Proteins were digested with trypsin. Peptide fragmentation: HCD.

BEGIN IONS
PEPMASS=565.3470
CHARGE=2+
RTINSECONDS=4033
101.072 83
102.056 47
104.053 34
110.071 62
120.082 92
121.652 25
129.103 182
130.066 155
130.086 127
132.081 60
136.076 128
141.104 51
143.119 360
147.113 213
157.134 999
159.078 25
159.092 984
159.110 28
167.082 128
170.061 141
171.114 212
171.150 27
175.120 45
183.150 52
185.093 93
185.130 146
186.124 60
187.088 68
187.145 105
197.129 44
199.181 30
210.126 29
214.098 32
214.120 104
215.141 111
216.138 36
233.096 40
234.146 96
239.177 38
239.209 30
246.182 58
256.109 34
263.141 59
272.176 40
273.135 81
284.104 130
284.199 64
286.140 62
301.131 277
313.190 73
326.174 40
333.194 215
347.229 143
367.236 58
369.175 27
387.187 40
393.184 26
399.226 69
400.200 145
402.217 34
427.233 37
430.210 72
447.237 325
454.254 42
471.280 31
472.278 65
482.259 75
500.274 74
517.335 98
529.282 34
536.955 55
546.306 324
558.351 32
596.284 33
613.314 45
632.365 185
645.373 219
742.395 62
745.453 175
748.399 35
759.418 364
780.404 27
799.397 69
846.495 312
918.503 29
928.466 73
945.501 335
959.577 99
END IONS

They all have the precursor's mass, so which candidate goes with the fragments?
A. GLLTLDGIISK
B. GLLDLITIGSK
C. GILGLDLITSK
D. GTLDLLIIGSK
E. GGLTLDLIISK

The peptide is GLLTLDGIISK (A).

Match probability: 0.99
Fragment matches:
y1-H2O	129.103
y1-NH3	130.086
a2	143.119
y1	147.113
b2	171.114
y2-H2O	216.138
y2	234.146
b3	284.199
int LDG	286.140
y3	347.229
b4-H2O	367.236
int TLDG	387.187
int LDGI	399.226
y5	517.335
y6	632.365
y7	745.453
y8	846.495
y9	959.577